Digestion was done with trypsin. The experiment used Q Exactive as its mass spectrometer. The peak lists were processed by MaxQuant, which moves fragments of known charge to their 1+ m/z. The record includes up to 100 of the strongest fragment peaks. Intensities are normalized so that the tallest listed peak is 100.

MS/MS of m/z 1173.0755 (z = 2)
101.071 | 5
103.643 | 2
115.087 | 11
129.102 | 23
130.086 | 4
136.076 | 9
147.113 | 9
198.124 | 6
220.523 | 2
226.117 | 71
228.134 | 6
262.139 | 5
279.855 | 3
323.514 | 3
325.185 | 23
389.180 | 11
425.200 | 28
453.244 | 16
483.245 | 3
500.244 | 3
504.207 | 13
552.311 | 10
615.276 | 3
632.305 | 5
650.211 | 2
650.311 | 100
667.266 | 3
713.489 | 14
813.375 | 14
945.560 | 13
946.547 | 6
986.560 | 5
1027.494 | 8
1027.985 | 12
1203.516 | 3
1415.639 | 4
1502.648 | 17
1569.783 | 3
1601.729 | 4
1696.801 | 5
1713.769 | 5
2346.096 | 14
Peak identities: 147.113 [y1+ +K]; 262.139 [y2+ +D]; 425.200 [y3+ +Y]; 650.311 [y5+ +PQ]; 813.375 [y6+ +Y]; 1415.639 [y12+]; 1502.648 [y13+ +S]; 1601.729 [y14+ +V]; 1027.494 [y18++]; 129.102 [y1-H2O+]; 130.086 [y1-NH3+]; 632.305 [y5-H2O+]; 500.244 [b4-NH3+]; 198.124 [int. PQ-CO]; 226.117 [int. PQ]; 228.134 [int. QV]; 325.185 [int. PQV]; 389.180 [int. YPQ]; 453.244 [int. PQVQ]; 504.207 [int. PQYD]; 552.311 [int. PQVQV]; 101.071 [Imm-Q]; 136.076 [Imm-Y]
Suggested sequence: KYPQVQVSTGNQTTYPQYDK [0.90]
Modified residues: none
Formula: C104H157N27O35
Calculated monoisotopic mass: 2344.1335 Da
Mass error: +1.2 ppm
Share of listed intensity explained: 78%
Bond coverage: 9 of 19